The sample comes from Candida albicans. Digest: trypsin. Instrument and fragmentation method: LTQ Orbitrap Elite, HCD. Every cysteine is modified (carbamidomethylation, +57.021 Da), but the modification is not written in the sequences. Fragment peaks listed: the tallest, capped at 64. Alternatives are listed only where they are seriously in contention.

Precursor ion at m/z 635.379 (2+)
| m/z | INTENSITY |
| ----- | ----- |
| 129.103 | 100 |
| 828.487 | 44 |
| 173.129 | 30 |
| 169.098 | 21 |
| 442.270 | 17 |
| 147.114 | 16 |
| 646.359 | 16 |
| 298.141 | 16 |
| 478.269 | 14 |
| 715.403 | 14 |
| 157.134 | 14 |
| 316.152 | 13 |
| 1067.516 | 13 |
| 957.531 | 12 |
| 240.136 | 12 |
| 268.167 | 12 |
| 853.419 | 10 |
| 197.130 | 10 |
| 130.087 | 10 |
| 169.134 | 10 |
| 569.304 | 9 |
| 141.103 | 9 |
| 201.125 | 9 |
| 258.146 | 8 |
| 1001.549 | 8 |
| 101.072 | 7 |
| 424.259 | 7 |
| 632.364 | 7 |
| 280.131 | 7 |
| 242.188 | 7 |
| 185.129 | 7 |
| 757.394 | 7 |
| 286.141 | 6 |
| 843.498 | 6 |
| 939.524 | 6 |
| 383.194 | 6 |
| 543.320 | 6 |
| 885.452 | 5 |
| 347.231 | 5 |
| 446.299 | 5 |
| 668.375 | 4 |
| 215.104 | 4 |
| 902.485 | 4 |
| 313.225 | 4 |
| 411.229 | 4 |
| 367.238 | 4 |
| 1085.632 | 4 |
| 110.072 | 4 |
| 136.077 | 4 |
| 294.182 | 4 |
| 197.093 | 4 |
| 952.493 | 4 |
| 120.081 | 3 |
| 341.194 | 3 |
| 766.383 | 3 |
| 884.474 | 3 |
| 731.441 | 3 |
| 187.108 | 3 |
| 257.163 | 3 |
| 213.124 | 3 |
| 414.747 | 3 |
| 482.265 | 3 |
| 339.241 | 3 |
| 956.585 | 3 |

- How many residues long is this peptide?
  12 residues.

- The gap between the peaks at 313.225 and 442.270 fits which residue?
  Between the peaks lies a gap of 129.045, matching glutamate (E), for which the residue mass is 129.043.

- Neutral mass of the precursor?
  1268.743 Da, the result of (m/z minus 1.00728) times 2.

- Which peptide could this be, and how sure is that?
  ALKEPVGEVSLK
ID confidence: 99%

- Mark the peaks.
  {"y1-H2O": 129.103, "y1-NH3": 130.087, "y1": 147.114, "a2": 157.134, "b2": 185.129, "y2-H2O": 242.188, "VGE internal": 286.141, "EVS-H2O internal": 298.141, "b3": 313.225, "EVS internal": 316.152, "y3": 347.231, "EPVG internal": 383.194, "y8^2": 414.747, "b4-H2O": 424.259, "b4": 442.270, "y4": 446.299, "PVGEV internal": 482.265, "y10^2": 543.320, "y6": 632.364, "y7": 731.441, "y8": 828.487, "y9-H2O": 939.524, "y9": 957.531, "y10": 1085.632}
Likely interfering peptide: APVVQQPAPSFK/2 at m/z 634.86, with b2 169.098, b3 268.167, y2 294.182, b4 367.238, y4 478.269, y6 646.359, y9 1001.549